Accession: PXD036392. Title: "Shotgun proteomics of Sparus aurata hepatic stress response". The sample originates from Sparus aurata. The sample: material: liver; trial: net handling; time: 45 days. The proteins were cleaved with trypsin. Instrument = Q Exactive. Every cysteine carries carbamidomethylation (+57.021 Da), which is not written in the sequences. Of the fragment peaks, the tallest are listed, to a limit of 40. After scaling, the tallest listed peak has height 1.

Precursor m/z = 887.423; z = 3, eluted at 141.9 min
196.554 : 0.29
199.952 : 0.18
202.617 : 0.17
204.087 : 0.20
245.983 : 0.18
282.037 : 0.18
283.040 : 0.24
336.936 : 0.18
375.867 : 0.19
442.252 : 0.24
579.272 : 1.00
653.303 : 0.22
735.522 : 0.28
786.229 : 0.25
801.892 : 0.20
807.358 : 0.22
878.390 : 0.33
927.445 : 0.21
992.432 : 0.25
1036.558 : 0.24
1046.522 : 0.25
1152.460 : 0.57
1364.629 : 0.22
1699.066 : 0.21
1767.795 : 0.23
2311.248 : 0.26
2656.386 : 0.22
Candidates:
1) AMPSAGTLPWVQGIVCNANNPCFR - 90%
Molecular formula: C115H178N34O33S3
Matched intensity: 36%
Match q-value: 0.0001
Species: Sparus aurata
Observed mass: 2659.247 Da
Fragment matches:
y(4): 579.272
y(6): 807.358
y(7): 878.390
y(8): 992.432
y(9): 1152.460
y(11): 1364.629